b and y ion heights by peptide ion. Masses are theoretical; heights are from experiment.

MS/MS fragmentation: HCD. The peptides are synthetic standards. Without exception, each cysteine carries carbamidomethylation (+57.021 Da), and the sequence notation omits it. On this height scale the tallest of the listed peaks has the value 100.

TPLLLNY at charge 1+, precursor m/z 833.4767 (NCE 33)
182.081 3 = y_1 / 199.108 20 = b_2 / 296.124 17 = y_2 /
312.192 100 = b_3 / 409.208 5 = y_3 / 425.276 83 = b_4 /
522.292 3 = y_4 / 538.360 25 = b_5 / 635.376 4 = y_5 /
652.403 7 = b_6 / 732.429 4 = y_6

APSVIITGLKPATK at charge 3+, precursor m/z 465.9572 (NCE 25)
147.113 5 = y_1 / 169.097 26 = b_2 / 256.129 5 = b_3 /
357.729 2 = y_7^2 / 408.253 10 = y_8^2 / 416.250 14 = y_4 /
464.795 17 = y_9^2 / 468.282 5 = b_5 / 521.337 48 = y_10^2 /
544.345 5 = y_5 / 570.871 21 = y_11^2 / 614.387 100 = y_12^2 /
657.429 2 = y_6 / 662.914 26 = y_13^2 / 714.451 14 = y_7 /
815.499 24 = y_8 / 928.583 12 = y_9 / 1041.667 5 = y_10

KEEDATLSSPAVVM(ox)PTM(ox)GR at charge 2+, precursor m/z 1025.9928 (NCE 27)
232.140 7 = y_2 / 387.187 14 = b_3 / 502.214 50 = b_4 /
573.251 36 = b_5 / 577.276 64 = y_5 / 674.299 36 = b_6 /
724.312 36 = y_6 / 787.383 79 = b_7 / 823.380 29 = y_7 /
874.415 43 = b_8 / 922.448 14 = y_8 / 961.447 71 = b_9 /
1090.538 100 = y_10 / 1129.537 14 = b_11 / 1177.570 43 = y_11 /
1228.606 14 = b_12 / 1264.602 50 = y_12 / 1327.674 14 = b_13 /
1377.687 14 = y_13

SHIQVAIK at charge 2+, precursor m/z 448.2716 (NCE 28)
147.113 33 = y_1 / 225.098 100 = b_2 / 260.197 13 = y_2 /
283.158 2 = b_5^2 / 318.677 4 = b_6^2 / 331.234 10 = y_3 /
338.182 23 = b_3 / 404.756 49 = y_7^2 / 430.302 8 = y_4 /
466.241 12 = b_4 / 558.361 20 = y_5 / 565.309 15 = b_5 /
636.346 29 = b_6 / 671.445 59 = y_6 / 749.430 7 = b_7

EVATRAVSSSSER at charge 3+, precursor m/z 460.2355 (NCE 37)
175.119 30 = y_1 / 229.118 3 = b_2 / 304.162 4 = y_2 /
391.194 17 = y_3 / 478.226 33 = y_4 / 489.752 6 = y_9^2 /
540.276 28 = y_10^2 / 565.258 32 = y_5 / 575.794 100 = y_11^2 /
625.328 8 = y_12^2 / 628.341 2 = b_6 / 652.290 65 = y_6 /
751.358 7 = y_7 / 822.395 13 = y_8

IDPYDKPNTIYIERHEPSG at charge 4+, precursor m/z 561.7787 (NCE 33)
163.071 19 = y_2 / 229.118 72 = b_2 / 260.124 100 = y_3 /
341.667 6 = y_6^2 / 389.167 6 = y_4 / 406.188 4 = y_7^2 /
462.730 4 = y_8^2 / 504.920 4 = y_13^3 / 544.262 23 = y_9^2 /
547.618 10 = y_14^3 / 585.960 10 = y_15^3 / 640.315 37 = y_16^3 /
651.328 9 = y_11^2 / 672.666 63 = y_17^3 / 682.327 15 = y_6 /
708.349 6 = y_12^2 / 711.008 4 = y_18^3 / 756.876 71 = y_13^2 /
811.369 26 = y_7 / 820.923 22 = y_14^2 / 829.409 6 = b_7 /
878.437 25 = y_15^2 / 924.453 33 = y_8 / 959.968 16 = y_16^2 /
1087.517 60 = y_9 / 1200.601 10 = y_10 / 1512.744 5 = y_13

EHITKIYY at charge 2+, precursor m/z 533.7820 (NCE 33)
182.081 70 = y_1 / 267.109 100 = b_2 / 345.145 62 = y_2 /
361.713 2 = b_6^2 / 380.193 49 = b_3 / 443.245 24 = b_7^2 /
469.261 49 = y_7^2 / 481.241 10 = b_4 / 586.324 12 = y_4 /
609.336 18 = b_5 / 687.371 33 = y_5 / 722.420 24 = b_6 /
800.455 27 = y_6 / 885.483 10 = b_7

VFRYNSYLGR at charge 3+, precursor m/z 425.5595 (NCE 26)
173.116 2 = y_3^2 / 175.119 5 = y_1 / 232.140 21 = y_2 /
247.144 1 = b_2 / 254.648 2 = y_4^2 / 340.679 1 = b_5^2 /
345.224 54 = y_3 / 384.195 3 = b_6^2 / 403.245 3 = b_3 /
508.288 20 = y_4 / 514.767 24 = y_8^2 / 566.309 2 = b_4 /
588.301 100 = y_9^2 / 595.320 15 = y_5 / 680.352 9 = b_5 /
709.363 1 = y_6 / 767.383 15 = b_6 / 872.426 3 = y_7 /
930.447 3 = b_7

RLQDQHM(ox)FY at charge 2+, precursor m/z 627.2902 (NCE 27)
182.081 2 = y_1 / 270.192 1 = b_2 / 329.150 10 = y_2 /
389.701 63 = b_6^2 / 398.251 3 = b_3 / 463.219 100 = b_7^2 /
476.185 9 = y_3 / 513.278 38 = b_4 / 536.753 34 = b_8^2 /
549.240 2 = y_8^2 / 613.244 5 = y_4 / 641.337 23 = b_5 /
741.302 5 = y_5 / 778.395 33 = b_6 / 925.431 6 = b_7

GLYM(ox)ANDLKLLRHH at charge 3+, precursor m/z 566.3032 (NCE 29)
156.077 57 = y_1 / 171.113 30 = b_2 / 225.122 2 = y_3^2 /
293.136 6 = y_2 / 334.176 20 = b_3 / 338.206 4 = y_5^2 /
402.254 7 = y_6^2 / 449.237 12 = y_3 / 458.796 33 = y_7^2 /
481.212 4 = b_4 / 516.309 5 = y_8^2 / 552.249 2 = b_5 /
562.321 15 = y_4 / 573.331 22 = y_9^2 / 608.849 100 = y_10^2 /
675.405 19 = y_5 / 682.367 86 = y_11^2 / 763.898 100 = y_12^2 /
771.417 3 = b_13^2 / 803.500 8 = y_6 / 916.584 5 = y_7 /
1031.611 1 = y_8 / 1145.654 2 = y_9 / 1216.691 2 = y_10